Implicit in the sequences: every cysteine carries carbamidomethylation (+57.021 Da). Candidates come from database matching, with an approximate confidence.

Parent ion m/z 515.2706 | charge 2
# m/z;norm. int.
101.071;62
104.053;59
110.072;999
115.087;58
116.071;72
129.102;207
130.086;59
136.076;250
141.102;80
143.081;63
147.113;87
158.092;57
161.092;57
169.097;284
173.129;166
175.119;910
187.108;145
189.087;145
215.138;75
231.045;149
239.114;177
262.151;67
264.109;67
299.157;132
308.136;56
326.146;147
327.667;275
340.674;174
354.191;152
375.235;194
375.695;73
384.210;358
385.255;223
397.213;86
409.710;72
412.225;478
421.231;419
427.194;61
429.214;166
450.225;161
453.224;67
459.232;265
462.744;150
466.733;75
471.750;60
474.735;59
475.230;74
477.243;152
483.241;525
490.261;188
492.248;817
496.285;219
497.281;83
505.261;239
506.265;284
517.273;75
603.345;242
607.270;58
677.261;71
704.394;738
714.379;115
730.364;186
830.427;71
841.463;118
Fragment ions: 175.119 -> y1, 262.151 -> y2, 375.235 -> y3, 490.261 -> y4, 603.345 -> y5, 704.394 -> y6, 421.231 -> y7++, 471.750 -> y8++, 189.087 -> b2, 326.146 -> b3, 427.194 -> b4, 158.092 -> y1-NH3, 412.225 -> y7-H2O++, 462.744 -> y8-H2O++, 308.136 -> b3-H2O, 375.695 -> b7-H2O++, 161.092 -> a2, 506.265 -> precursor-H2O++, 215.138 -> TL internal, 239.114 -> TH internal, 110.072 -> immonium H
Rank 1: STHTLDLSR
Match probability: 0.99
PTMs: none; Formula: C42H72N14O16; Calculated mass: 1028.5251 Da; Mass error: +1.5 ppm; Explained intensity: 45%; Bond coverage: 8 of 8; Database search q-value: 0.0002; Protein match: Galectin-3-binding protein (LGALS3BP, Q08380); Protein positions: 129-137

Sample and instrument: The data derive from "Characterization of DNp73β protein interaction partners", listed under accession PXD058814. Species: Homo sapiens. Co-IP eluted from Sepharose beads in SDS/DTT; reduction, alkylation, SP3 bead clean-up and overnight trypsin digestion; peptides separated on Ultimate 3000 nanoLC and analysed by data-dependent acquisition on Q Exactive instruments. Sample details: strain: Saos-2; material: cells; extract: co-immunoprecipitate. The protease used was trypsin. The peptide ions were fragmented by HCD; the mass spectrometer was Q Exactive HF.